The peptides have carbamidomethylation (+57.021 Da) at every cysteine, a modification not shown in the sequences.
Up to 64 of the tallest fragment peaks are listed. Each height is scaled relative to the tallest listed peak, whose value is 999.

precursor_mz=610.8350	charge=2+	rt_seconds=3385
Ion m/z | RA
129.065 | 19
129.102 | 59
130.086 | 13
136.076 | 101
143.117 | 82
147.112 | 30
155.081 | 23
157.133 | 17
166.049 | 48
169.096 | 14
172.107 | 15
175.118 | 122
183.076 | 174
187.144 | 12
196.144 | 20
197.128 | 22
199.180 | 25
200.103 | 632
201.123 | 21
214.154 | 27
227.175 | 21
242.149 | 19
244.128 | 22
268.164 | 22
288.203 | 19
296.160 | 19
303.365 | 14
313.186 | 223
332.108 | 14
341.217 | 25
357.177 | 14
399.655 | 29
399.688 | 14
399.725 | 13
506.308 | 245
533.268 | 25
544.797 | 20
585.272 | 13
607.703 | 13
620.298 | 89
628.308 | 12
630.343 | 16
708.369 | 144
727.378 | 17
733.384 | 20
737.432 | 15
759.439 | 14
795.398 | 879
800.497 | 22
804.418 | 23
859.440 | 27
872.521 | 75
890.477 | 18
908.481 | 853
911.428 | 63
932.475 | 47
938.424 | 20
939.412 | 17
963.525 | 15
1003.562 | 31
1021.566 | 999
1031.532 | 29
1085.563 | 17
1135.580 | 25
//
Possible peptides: {"AQLLSSDAFLR": 0.99}
Modified residues: none
Elemental formula: C54H89N15O17
Theoretical neutral mass: 1219.6561 Da
Mass error: -0.5 ppm
Intensity explained: 78%
Backbone bonds with an ion: 7 of 10
Neutral mass: 1219.655 Da
Order taken from the database: A1-Q2, S6-D7, A8-F9
Labelled peaks: {"a2": 172.107, "y1": 175.118, "b2-17": 183.076, "internal LL-28": 199.180, "b2": 200.103, "internal LS": 201.123, "internal QL-28": 214.154, "internal LL": 227.175, "internal QL": 242.149, "y2": 288.203, "b3-17": 296.160, "b3": 313.186, "y4": 506.308, "y6": 708.369, "y7": 795.398, "y8-18": 890.477, "y8": 908.481, "y9-18": 1003.562, "y9": 1021.566}

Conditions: Sample: Schistosoma mansoni. Protein cleavage by trypsin. Run on Q Exactive HF.